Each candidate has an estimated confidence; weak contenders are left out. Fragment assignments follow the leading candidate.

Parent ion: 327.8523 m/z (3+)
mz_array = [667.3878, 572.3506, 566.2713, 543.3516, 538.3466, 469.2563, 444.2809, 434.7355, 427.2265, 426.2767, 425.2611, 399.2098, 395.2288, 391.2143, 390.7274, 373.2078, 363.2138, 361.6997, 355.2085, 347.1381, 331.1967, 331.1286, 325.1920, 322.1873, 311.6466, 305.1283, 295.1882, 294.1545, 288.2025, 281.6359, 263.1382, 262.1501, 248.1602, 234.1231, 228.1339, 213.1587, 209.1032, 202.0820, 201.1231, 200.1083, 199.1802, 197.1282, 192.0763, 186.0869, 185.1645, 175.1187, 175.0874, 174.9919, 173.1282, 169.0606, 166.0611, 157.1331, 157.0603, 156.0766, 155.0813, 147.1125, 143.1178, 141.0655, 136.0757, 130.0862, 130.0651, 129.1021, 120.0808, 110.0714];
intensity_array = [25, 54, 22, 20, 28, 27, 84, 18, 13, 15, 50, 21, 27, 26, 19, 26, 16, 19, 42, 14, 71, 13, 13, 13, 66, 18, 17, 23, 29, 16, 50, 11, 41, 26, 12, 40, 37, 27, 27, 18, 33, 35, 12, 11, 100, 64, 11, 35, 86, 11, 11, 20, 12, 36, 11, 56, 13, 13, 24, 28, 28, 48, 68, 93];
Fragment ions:
- immonium H, 110.0714
- a2+, 173.1282
- y1+, 175.1187
- b2+, 201.1231
- y2+, 288.2025
- y5-H2O++, 325.1920
- y6++, 391.2143
- y3+, 425.2611
- y7++, 434.7355
- y4+, 538.3466
- y5+, 667.3878
Plausible peptides:
1. LSNELHLR, probability 90%
Modifications: none
Formula: C42H72N14O13
Theoretical neutral mass: 980.5403 Da
Bonds covered: 7 of 7
Protein match: ATP synthase subunit b, chloroplastic (atpF, P56759)
Neutral mass: 980.535 Da
Order taken from the database: none

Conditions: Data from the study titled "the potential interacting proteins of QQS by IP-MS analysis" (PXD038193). In terms of species, the sample is from Arabidopsis thaliana. Sample conditions: material: anthers; time: flower stage 12-15; genotype: QQS overexpression (35S:QQS-Flag); extract: anti-FLAG immunoprecipitation. Digestion was done with trypsin. The peptide ions were fragmented by HCD; the mass spectrometer was LTQ.